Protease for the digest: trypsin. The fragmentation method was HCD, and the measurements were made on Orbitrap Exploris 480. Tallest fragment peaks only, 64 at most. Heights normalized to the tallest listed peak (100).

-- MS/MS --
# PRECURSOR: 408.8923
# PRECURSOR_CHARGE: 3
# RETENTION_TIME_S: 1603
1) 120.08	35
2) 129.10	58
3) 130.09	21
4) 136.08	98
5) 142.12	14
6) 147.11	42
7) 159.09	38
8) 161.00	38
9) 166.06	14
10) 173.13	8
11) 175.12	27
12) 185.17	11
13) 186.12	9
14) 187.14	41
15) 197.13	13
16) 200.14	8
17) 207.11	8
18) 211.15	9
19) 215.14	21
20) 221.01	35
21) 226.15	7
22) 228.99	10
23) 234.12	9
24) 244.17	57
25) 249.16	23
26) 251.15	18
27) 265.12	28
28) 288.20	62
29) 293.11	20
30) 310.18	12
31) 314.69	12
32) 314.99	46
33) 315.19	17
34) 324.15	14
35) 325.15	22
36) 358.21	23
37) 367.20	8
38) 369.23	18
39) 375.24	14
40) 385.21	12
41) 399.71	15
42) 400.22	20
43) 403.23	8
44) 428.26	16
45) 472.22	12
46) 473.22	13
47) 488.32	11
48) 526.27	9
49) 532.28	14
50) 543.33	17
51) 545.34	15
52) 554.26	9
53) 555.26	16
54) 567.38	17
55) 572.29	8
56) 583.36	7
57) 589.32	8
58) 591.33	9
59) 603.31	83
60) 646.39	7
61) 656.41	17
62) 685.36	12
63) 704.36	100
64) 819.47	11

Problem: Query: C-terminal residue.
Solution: K, that is, lysine.

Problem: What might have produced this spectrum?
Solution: LYEYLGKPNK
Confidence in the match: 95%

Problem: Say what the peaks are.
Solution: 129.10 [y1-H2O+]; 130.09 [y1-NH3+]; 136.08 [imm(Y)]; 147.11 [y1+]; 249.16 [a2+]; 358.21 [y3+]; 543.33 [y5+]; 656.41 [y6+]; 819.47 [y7+]

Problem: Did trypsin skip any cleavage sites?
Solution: None.

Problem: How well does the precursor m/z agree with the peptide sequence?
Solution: Error in ppm: 0.0 (calculated m/z 408.8923).

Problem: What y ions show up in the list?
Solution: y1, y3, y5, y6 and y7.